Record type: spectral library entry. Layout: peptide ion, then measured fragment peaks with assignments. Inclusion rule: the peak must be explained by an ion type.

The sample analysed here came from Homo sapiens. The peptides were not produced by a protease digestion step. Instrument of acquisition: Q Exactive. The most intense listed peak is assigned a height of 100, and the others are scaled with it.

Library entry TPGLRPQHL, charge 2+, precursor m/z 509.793
132.102 2 y1
171.113 7 a2
199.108 5 b2
256.130 1 b3
269.160 8 y2
379.209 1 y3-H2O
525.314 4 b5
649.379 3 internal PGLRPQ
650.375 6 y5
722.434 3 a7
732.418 1 b7-H2O
750.424 24 b7
763.455 4 y6
803.457 1 y7-NH3
820.478 31 y7
859.492 16 a8
887.480 27 b8
900.504 6 y8-NH3
917.531 74 y8
1018.586 100 precursor
Confidence in the match: 99%

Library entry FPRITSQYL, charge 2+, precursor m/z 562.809
132.102 8 y1
136.076 45 Imm-Y
216.098 2 internal SQ
295.165 16 y2
405.212 1 y3-H2O
514.314 2 b4
587.368 2 a5
615.362 8 b5
674.399 2 a6
683.380 12 internal PRITSQ
702.393 11 b6
802.457 24 a7
812.444 8 b7-H2O
830.447 100 b7
880.480 1 y7
960.513 2 y8-NH3
965.520 21 a8
976.486 3 b8-NH3
993.516 21 b8
Confidence in the match: 99%

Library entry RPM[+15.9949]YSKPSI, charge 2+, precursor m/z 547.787
219.134 3 y2
298.175 2 y3-H2O
316.186 22 y3
564.257 2 b4
587.294 2 b5-CH4SO
623.294 1 a5
651.291 6 b5
715.387 31 b6-CH4SO
779.384 31 b6
812.442 4 b7-CH4SO
858.424 7 b7-H2O
876.438 10 b7
899.473 3 b8-CH4SO
945.465 5 b8-H2O
1094.562 100 precursor
Confidence in the match: 99%